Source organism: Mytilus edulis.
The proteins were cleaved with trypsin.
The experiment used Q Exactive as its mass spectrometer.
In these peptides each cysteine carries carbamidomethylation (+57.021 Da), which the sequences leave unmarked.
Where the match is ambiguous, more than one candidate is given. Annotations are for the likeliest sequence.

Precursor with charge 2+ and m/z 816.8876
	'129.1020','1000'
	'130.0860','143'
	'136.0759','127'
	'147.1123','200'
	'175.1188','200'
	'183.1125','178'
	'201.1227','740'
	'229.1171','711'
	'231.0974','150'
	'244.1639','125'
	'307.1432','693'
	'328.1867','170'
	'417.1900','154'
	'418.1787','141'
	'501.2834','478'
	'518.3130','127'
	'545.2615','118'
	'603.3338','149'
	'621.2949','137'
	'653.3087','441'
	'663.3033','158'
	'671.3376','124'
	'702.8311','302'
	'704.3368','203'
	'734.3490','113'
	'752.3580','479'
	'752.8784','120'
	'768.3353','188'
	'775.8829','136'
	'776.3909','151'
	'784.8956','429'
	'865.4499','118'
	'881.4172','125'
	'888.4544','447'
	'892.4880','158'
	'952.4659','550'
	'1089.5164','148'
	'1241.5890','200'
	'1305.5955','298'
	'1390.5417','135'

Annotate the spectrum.
147.1123 [y_1 +K], 307.1432 [y_2 +C], 768.3353 [y_6], 881.4172 [y_7 +L], 1089.5164 [y_9 +HA], 545.2615 [y_9^2+], 1305.5955 [y_11 +TD], 653.3087 [y_11^2+], 702.8311 [y_12^2+ +V], 229.1171 [b_2 +EV], 328.1867 [b_3 +V], 752.3580 [b_7], 865.4499 [b_8 +L], 952.4659 [b_9 +S], 129.1020 [y_1-H2O], 130.0860 [y_1-NH3], 417.1900 [y_3-H2O], 418.1787 [y_3-NH3], 704.3368 [y_6-CH4SO], 888.4544 [y_8-CH4SO], 1241.5890 [y_11-CH4SO], 663.3033 [b_6-H2O], 734.3490 [b_7-H2O], 201.1227 [a_2]

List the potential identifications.
EVVTDHALSM[+15.9949]VQCK (99%)

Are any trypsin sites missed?
None.

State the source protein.
V-type proton ATPase subunit H (MEDL_20398, A0A8S3RBV9), residues 276 to 289.

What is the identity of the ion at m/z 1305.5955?
m/z 1305.5955 is identified as y_11, representing the last 11 residues (TDHALSMVQCK), charge 1+.

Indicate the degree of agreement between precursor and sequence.
That is an error of -2.5 ppm, since the calculated m/z is 816.8896.